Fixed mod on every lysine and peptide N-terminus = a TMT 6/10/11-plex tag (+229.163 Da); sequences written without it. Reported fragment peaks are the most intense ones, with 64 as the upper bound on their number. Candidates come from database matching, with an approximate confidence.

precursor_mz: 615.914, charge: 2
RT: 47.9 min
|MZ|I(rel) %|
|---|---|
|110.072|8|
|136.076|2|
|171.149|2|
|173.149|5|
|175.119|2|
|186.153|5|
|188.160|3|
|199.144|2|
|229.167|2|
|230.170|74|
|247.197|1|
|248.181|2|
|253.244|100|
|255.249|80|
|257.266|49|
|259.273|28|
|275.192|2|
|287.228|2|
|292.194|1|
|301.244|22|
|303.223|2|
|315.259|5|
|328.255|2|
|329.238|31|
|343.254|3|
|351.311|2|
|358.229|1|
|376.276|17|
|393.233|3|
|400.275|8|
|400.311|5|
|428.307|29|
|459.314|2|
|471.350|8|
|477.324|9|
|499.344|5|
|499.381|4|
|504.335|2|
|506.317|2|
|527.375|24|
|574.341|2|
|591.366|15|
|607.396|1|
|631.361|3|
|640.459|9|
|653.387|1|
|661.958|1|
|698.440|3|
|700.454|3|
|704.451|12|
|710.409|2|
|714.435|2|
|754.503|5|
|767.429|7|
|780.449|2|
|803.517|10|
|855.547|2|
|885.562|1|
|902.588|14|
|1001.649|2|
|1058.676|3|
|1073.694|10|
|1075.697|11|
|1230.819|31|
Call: VVVLNTK
Certainty: 0.99
Alternatives: none in contention
PTMs: only the fixed ones | Molecular formula: C51[13C]8H105N11[15N]2O14 | Calculated monoisotopic mass: 1229.8113 Da | Share of listed intensity explained: 45% | Backbone bonds with an ion: 6 of 6 | Protein's organism: Pisum sativum
Matched peaks: 230.170 (cleaved tag), 301.244 (a1), 329.238 (b1), 376.276 (y1), 400.311 (a2), 428.307 (b2), 459.314 (y2-18), 477.324 (y2), 499.381 (a3), 527.375 (b3), 574.341 (y3-17), 591.366 (y3), 607.396 (p-17^2), 640.459 (b4), 704.451 (y4), 754.503 (b5), 803.517 (y5), 855.547 (b6), 885.562 (y6-17), 902.588 (y6), 1230.819 (p)

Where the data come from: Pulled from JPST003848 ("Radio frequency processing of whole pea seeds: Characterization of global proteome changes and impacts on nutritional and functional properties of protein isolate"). Species sampled: Lathyrus oleraceus subsp. oleraceus. Sample conditions: material: seed protein isolate. Proteolysis: trypsin. Instrument = Q Exactive.